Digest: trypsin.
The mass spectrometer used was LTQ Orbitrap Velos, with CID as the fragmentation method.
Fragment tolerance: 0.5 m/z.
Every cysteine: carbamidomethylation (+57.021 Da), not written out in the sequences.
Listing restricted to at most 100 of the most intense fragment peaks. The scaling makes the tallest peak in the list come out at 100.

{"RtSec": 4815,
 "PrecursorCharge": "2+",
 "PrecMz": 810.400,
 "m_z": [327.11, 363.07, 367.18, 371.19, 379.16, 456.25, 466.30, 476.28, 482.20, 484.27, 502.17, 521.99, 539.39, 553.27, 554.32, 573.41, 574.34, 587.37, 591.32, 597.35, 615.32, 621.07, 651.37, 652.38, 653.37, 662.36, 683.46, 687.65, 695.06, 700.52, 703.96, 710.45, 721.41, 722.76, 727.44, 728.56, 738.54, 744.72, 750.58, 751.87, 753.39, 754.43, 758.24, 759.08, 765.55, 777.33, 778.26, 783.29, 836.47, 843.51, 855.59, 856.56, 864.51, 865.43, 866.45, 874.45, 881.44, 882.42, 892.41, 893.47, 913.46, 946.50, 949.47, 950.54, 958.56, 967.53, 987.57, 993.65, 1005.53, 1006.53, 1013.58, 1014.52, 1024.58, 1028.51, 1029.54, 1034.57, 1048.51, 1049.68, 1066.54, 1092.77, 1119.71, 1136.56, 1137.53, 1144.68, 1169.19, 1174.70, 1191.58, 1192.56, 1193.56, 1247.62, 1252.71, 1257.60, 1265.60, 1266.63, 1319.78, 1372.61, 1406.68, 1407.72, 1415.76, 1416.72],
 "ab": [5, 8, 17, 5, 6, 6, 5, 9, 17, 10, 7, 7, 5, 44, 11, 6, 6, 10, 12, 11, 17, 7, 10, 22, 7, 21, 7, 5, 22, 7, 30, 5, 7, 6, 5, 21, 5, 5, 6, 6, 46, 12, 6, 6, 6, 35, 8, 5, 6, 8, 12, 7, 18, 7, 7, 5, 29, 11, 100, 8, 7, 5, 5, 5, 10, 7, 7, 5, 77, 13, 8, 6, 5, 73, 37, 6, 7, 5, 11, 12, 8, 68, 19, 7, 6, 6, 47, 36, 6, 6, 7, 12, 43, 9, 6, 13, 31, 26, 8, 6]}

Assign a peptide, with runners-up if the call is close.
1. LGALEMIDDGEIDTK, probability 99%

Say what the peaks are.
y3 (363.07), y4 (476.28), y6 (662.36), y7 (777.33), y8 (892.41), y9 (1005.53), y10 (1136.56), y11 (1265.60), b5 (484.27), b6 (615.32), b7 (728.56), b8 (843.51), b9 (958.56), b11 (1144.68), b12 (1257.60), b13 (1372.61), y8-H2O (874.45), y11-H2O (1247.62), b5-H2O (466.30), b6-H2O (597.35), b7-H2O (710.45), a5 (456.25), a6 or y5-H2O (587.37), y7 M+1 (778.26), y8 M+1 (893.47), y9 M+1 (1006.53), y10 M+1 (1137.53), y11 M+1 (1266.63)

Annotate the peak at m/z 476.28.
m/z 476.28, ion y4, the last 4 residues (IDTK), charge 1+.

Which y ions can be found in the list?
y3, y4, y6, y7, y8, y9, y10 and y11.

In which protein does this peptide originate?
Inorganic pyrophosphatase (ppa, Q5ZZT5, Mesomycoplasma hyopneumoniae), residues 80 to 94.

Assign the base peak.
m/z 892.41 is assigned as y8, that is, the last 8 residues (DDGEIDTK), charge 1+.